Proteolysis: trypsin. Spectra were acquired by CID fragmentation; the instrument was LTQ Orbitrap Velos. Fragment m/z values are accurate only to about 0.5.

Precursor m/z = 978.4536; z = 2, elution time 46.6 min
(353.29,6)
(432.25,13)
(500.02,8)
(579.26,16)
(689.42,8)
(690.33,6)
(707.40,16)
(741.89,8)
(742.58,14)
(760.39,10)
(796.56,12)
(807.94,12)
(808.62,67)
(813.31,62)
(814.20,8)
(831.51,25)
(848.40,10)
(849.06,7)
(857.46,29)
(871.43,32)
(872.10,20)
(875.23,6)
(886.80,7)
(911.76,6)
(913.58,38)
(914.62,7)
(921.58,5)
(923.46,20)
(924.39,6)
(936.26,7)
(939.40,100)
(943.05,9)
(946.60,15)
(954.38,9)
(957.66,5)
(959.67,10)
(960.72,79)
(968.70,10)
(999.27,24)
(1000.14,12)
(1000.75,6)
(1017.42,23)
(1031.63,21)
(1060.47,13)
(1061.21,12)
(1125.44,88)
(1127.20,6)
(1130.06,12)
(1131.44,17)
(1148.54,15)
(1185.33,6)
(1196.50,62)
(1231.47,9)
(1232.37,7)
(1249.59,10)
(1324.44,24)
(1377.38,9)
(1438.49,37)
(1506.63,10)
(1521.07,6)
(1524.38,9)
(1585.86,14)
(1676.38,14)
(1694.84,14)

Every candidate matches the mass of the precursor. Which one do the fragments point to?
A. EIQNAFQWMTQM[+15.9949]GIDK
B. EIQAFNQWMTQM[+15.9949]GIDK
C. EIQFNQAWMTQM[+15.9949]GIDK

EIQFNQAWMTQM[+15.9949]GIDK (C).

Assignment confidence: near certain, 99%
Fragment assignments:
y4 432.25
y5 579.26
y6 707.40
y7 808.62
y8 939.40
y9 1125.44
y10 1196.50
y11 1324.44
y12 1438.49
y13 1585.86
y14²⁺ 857.46
b6 760.39
b7 831.51
b8 1017.42
b9 1148.54
b10 1249.59
b11 1377.38
b14 1694.84
y6-H2O 689.42
y8-H2O 921.58
b3-H2O 353.29
b7-H2O 813.31
b9-NH3 1131.44
b10-H2O 1231.47
b12-H2O 1506.63
b7-H2O isotope 814.20